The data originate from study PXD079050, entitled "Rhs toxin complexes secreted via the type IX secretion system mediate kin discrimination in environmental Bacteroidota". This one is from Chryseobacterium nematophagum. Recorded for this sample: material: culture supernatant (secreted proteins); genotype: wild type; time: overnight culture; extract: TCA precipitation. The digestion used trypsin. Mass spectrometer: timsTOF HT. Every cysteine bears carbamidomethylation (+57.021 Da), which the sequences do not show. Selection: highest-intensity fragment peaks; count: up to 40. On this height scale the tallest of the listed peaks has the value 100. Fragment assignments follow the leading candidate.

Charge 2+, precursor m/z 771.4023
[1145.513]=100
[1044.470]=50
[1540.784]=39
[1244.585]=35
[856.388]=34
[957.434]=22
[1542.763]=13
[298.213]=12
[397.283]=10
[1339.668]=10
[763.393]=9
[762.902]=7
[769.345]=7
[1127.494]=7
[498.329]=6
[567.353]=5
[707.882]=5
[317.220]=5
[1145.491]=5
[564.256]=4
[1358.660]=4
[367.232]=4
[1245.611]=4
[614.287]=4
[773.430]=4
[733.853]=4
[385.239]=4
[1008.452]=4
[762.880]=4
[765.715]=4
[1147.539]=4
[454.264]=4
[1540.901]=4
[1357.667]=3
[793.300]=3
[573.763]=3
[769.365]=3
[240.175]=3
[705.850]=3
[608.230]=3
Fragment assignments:
- b3, 298.213
- y3, 317.220
- b4, 397.283
- b5, 498.329
- y10-H2O++, 564.256
- b6-H2O, 567.353
- y11-NH3++, 614.287
- y13-H2O++, 705.850
- precursor-NH3++, 762.880
- y7, 856.388
- y8, 957.434
- y9, 1044.470
- y10-H2O, 1127.494
- y10, 1145.513
- y11, 1244.585
- y12-H2O, 1339.668
- y12, 1357.667
- y12 iso1, 1358.660
Interpretation: IAIVTSTSCEYGLK (confidence 0.99)
Molecular formula: C67H112N16O23S
Calculated mass: 1540.7807 Da
Error: +6.1 ppm
Cleavages seen: 7 of 13
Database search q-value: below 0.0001
Protein: T9SS C-terminal target domain-containing protein (D1632_01190, A0A3M7LDK6)
Location: 462-475
Taxon: Chryseobacterium nematophagum
Measured neutral mass: 1540.790 Da